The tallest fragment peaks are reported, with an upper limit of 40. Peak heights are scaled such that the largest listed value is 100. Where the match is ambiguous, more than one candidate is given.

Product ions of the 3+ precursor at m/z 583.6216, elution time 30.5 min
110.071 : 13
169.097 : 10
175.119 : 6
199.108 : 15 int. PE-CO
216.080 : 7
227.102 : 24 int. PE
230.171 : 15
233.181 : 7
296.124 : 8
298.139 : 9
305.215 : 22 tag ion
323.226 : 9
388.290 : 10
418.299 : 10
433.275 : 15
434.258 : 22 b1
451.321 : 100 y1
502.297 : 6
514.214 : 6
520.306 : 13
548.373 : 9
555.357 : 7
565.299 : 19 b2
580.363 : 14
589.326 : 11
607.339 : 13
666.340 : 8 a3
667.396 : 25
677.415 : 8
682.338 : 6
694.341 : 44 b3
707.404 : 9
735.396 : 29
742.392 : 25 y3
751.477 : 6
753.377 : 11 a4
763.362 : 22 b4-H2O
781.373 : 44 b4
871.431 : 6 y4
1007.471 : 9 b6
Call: [TMTpro]-EMESPEC[Carbamidomethyl]MK[TMTpro] [secure]
Modifications: a TMTpro tag on the N-terminus, carbamidomethylation on C7 and a TMTpro tag on K9
Chemical formula: C60[13C]14H123N13[15N]4O24S3
Explained intensity: 57%
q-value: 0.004
Protein's organism: Homo sapiens
Precursor neutral mass: 1747.843 Da
Residues whose order the peaks leave open: C7-M8

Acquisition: Origin (species): Homo sapiens. Conditions of this sample: material: cells. Proteolytic enzyme: trypsin. Ions fragmented via HCD.